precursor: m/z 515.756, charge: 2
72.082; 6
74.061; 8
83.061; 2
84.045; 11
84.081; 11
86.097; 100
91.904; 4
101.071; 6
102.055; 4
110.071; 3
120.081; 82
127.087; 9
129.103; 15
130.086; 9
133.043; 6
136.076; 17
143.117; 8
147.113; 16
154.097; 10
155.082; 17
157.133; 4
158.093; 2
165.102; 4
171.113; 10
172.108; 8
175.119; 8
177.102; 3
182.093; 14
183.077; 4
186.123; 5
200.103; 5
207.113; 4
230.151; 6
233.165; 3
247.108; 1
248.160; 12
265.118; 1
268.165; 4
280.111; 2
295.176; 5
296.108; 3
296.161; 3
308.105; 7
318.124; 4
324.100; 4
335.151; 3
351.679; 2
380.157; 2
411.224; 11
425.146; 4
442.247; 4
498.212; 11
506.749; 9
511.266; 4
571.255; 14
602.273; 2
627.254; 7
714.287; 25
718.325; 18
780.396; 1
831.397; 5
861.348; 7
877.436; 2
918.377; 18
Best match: QAIFC(cam)YTK
Estimated probability: 99%
Chemical formula: C47H71N11O13S
Explained intensity: 67%
Bond coverage: 6 of 7
From protein: General transcription factor 3C polypeptide 3 (GTF3C3, Q9Y5Q9)
Position in protein: 235-242
Precursor neutral mass: 1029.497 Da
Stretches of unproven order: Q1-A2
Assigned peaks: 74.061 imm T | 84.045 imm Q-NH3 | 84.081 imm K-NH3 | 86.097 imm L/I | 101.071 a1 | 120.081 imm F | 129.103 y1-H2O | 130.086 y1-NH3 | 133.043 imm C(cam) | 136.076 imm Y | 147.113 y1 | 172.108 a2 | 182.093 b2-H2O | 183.077 b2-NH3 | 200.103 b2 | 230.151 y2-H2O | 247.108 int YT-H2O | 248.160 y2 | 265.118 int YT | 280.111 int FC(cam)-CO | 295.176 b3-H2O | 296.108 int C(cam)Y-CO | 296.161 b3-NH3 | 308.105 int FC(cam) | 324.100 int C(cam)Y | 411.224 y3 | 425.146 int C(cam)YT | 442.247 b4-H2O | 506.749 precursor-H2O++ | 571.255 y4 | 602.273 b5-H2O | 718.325 y5

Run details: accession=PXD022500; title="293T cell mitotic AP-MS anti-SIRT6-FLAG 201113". The sample derives from Homo sapiens. Recorded for this sample: strain: HEK293T; material: cells; treatment: paclitaxel (mitotic arrest); time: mitosis; medium: DMEM with 10% fetal bovine serum; extract: anti-FLAG immunoprecipitation, in-gel digest. Proteins were proteolysed with trypsin. Mass spectrometer: Q Exactive HF. Fragmentation method: HCD.